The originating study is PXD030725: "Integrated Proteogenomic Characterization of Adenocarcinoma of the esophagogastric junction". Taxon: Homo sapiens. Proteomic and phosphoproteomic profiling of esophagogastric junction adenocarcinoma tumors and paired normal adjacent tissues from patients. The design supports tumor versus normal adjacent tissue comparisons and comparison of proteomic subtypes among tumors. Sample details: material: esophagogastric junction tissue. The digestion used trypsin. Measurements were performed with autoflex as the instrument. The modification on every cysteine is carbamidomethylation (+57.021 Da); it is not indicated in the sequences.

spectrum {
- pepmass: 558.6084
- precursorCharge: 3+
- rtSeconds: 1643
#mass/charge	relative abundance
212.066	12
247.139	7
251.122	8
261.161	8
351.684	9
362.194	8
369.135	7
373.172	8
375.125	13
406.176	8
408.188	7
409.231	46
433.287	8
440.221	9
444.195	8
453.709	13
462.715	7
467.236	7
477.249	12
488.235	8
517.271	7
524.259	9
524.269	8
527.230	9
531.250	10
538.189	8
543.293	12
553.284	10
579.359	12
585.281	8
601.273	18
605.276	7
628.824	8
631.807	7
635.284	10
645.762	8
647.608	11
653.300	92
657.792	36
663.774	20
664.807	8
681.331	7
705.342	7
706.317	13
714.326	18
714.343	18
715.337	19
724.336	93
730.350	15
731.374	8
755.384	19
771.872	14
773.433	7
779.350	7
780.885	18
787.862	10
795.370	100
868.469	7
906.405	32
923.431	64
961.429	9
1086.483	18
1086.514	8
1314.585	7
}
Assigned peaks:
| m/z | ion |
|---|---|
| 409.231 | y3 +HPR |
| 524.259 | y4 +D |
| 653.300 | y5 +E |
| 724.336 | y6 +A |
| 795.370 | y7 +A |
| 923.431 | y8 +Q |
| 1086.483 | y9 +Y |
| 1314.585 | y11 +NN |
| 657.792 | y11++ |
| 714.343 | y12++ +L |
| 787.862 | y13++ +F |
| 635.284 | y5-H2O |
| 706.317 | y6-H2O |
| 906.405 | y8-NH3 |
| 453.709 | y8-NH3++ |
| 705.342 | y12-H2O++ |
| 779.350 | y13-NH3++ |
| 261.161 | internal-FL |
Top hit: VFLNNYQAAEDHPR 99%
Modified residues: none
Formula: C74H108N22O23
Calculated monoisotopic mass: 1672.7958 Da
Mass error: +4.5 ppm
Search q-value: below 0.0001
Source protein: Bcl-2-like protein 11 (BCL2L11, O43521)
Organism: Homo sapiens
Neutral mass: 1672.803 Da
Residues whose order the peaks leave open: H12-R14